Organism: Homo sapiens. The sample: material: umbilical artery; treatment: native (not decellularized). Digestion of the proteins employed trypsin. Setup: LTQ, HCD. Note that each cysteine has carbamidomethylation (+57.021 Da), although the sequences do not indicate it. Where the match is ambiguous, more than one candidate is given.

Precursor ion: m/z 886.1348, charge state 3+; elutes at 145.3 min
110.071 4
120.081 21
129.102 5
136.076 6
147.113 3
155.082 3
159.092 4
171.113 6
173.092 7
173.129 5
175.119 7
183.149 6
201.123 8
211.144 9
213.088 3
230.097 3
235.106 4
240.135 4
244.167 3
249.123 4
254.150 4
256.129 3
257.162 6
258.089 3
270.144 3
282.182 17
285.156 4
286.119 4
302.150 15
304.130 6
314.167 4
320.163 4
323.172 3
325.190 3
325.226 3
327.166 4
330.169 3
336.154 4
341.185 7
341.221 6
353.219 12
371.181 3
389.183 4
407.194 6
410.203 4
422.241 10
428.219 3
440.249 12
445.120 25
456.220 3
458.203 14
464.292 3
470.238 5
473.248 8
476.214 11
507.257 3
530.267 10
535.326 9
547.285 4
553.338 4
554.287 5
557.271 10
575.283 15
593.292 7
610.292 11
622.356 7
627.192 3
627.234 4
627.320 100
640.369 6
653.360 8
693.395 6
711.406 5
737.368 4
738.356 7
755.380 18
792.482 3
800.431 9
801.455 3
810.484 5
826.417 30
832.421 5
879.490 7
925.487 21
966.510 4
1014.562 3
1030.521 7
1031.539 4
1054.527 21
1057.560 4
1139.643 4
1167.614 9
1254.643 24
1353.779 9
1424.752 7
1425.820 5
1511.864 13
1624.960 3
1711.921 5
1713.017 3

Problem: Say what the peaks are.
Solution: 175.12: y1+ +R, 473.25: y4+ +PSN, 530.27: y5+ +G, 627.32: y6+ +P, 314.17: y6++, 755.38: y7+ +Q, 826.42: y8+ +A, 925.49: y9+ +V, 1054.53: y10+ +E, 1167.61: y11+ +L, 1254.64: y12+ +S, 1424.75: y14+ +AV, 1711.92: y17+ +SIS, 173.09: b2+ +AT, 320.16: b3+ +F, 407.19: b4+ +S, 593.29: b6+ +SV, 456.22: y4-NH3+, 610.29: y6-NH3+, 737.37: y7-H2O+, 738.36: y7-NH3+, 155.08: b2-H2O+, 302.15: b3-H2O+, 389.18: b4-H2O+, 476.21: b5-H2O+, 575.28: b6-H2O+, 171.11: int(AV), 173.13: int(SI-CO), 183.15: int(PL-CO), 201.12: int(SI), 211.14: int(PL), 235.11: int(FS), 249.12: int(TF), 282.18: int(PLA), 330.17: int(SLE), 336.15: int(TFS), 353.22: int(PLAA), 440.25: int(PLAAS), 553.34: int(PLAASI), 120.08: imm F

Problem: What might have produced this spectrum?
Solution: ATFSSVPLAASISAVSLEVAQPGPSNR
Match confidence: confident, 99%

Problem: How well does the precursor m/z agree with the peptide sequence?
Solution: That is an error of -1.6 ppm, since the calculated m/z is 886.1362.